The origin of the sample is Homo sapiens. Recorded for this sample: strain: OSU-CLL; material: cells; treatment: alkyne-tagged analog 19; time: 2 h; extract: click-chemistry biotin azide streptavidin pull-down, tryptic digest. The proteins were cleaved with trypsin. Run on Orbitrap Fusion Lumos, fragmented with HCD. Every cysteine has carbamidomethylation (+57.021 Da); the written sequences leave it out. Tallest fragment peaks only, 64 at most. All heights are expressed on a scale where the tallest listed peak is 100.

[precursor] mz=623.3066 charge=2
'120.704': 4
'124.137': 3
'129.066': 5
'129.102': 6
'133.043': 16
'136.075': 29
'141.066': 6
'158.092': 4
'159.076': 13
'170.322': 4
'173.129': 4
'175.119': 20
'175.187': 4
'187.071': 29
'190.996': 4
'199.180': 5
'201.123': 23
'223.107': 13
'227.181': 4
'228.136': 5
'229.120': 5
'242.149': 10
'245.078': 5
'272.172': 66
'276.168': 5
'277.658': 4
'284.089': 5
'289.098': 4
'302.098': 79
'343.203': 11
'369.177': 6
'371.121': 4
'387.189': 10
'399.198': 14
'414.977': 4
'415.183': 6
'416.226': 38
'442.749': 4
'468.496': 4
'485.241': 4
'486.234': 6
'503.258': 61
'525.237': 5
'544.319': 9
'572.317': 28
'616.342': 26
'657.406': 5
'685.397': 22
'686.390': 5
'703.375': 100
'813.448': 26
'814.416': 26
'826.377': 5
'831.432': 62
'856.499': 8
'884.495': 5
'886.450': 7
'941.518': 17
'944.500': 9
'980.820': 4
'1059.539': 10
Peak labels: 175.119 y1 +R; 416.226 y4 +PGS; 503.258 y5 +S; 616.342 y6 +I; 703.375 y7 +S; 831.432 y8 +Q; 1059.539 y10 +DL; 187.071 b2 +GE; 302.098 b3 +D; 415.183 b4 +L; 158.092 y1-NH3; 399.198 y4-NH3; 486.234 y5-NH3; 284.089 b3-H2O; 159.076 a2; 387.189 a4; 173.129 internal SI-CO; 201.123 internal SI; 229.120 internal DL; 242.149 internal LQ; 245.078 internal ED
Peptide call: GEDLQSISPGSR, very high, 99%
Error: -0.8 ppm; Share of listed intensity explained: 57%; Bonds covered: 8 of 11; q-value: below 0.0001; Protein match: TNF receptor-associated factor 1 (TRAF1, Q13077); Residues: 59-70; Residues the ladder does not order: G1-E2, P9-S11